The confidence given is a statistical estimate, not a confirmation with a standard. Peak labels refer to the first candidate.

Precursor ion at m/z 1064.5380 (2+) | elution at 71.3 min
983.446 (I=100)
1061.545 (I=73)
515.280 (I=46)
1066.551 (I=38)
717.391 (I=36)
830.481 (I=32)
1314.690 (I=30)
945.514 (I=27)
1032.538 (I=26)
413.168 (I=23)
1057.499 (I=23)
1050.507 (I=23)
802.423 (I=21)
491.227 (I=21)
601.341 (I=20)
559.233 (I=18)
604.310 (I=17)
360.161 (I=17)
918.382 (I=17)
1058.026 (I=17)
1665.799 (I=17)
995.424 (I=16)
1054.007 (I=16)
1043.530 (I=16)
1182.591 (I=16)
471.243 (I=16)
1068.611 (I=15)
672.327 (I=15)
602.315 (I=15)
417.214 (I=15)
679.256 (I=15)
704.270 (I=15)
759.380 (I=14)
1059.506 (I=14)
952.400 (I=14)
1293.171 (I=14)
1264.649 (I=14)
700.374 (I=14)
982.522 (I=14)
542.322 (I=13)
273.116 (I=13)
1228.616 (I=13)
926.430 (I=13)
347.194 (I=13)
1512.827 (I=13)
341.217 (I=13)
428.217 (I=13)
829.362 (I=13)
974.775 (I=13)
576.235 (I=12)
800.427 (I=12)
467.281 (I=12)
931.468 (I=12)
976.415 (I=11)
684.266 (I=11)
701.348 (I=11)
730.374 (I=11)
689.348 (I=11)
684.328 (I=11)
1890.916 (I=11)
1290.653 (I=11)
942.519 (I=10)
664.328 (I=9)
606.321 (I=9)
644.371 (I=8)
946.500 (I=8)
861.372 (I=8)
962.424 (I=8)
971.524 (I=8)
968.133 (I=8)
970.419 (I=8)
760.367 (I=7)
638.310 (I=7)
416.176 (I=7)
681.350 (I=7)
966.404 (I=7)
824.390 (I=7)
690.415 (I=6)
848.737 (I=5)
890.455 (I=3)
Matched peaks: 491.23: b4, 604.31: b5, 638.31: y5, 700.37: b6-NH3, 717.39: b6, 830.48: b7, 931.47: y16-H2O^2, 945.51: b8, 983.45: y8, 1032.54: b9
Peptide call: (-17.03)-QHLELLLDSIPTM(+15.99)FQESK
Certainty: 0.90
PTMs: cyclisation to pyroglutamate on the N-terminus and oxidation on M13
Monoisotopic mass: 2127.0558 Da
Mass error: +2.6 ppm
Intensity explained: 22%
Bonds covered: 8 of 17
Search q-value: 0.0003

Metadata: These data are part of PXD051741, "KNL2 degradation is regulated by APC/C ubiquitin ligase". The sample comes from Arabidopsis thaliana. Experimental condition: extract: IgG bead affinity purification, in-gel tryptic digest. Digestion protease: trypsin. The mass spectrometer was maXis.